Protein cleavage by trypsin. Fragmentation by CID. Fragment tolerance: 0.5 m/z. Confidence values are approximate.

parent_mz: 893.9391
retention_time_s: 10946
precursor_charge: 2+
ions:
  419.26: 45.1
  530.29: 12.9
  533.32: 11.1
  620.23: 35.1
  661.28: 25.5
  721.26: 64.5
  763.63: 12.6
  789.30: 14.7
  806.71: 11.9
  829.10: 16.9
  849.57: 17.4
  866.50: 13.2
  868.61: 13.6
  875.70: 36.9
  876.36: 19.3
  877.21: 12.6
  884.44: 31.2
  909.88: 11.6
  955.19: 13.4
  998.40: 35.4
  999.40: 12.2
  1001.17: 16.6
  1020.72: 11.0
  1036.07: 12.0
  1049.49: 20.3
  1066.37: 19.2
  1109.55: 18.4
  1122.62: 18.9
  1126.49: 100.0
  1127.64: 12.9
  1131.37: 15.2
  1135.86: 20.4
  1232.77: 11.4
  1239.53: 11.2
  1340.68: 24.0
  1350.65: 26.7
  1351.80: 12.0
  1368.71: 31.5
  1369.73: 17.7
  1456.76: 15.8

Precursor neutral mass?
A neutral mass of 1785.864 Da follows from (m/z − 1.00728) × 2.

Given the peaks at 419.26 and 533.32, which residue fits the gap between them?
The gap is 114.06, which matches asparagine (N), residue mass 114.04.

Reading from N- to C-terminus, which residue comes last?
That is arginine (R).

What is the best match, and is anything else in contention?
IFADTIQNYTSNPFR
Confidence: 0.99
Close rivals: none close

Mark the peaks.
419.26: y(3), 530.29: b(5)-H2O, 533.32: y(4), 620.23: y(5), 661.28: b(6), 721.26: y(6), 789.30: b(7), 884.44: y(7), 998.40: y(8), 999.40: y(8) iso1, 1049.49: b(9)-NH3, 1066.37: b(9), 1126.49: y(9), 1127.64: y(9) iso1, 1239.53: y(10), 1340.68: y(11), 1350.65: b(12)-H2O, 1351.80: b(12)-H2O iso1, 1368.71: b(12), 1369.73: b(12) iso1

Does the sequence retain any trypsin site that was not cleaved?
It has none.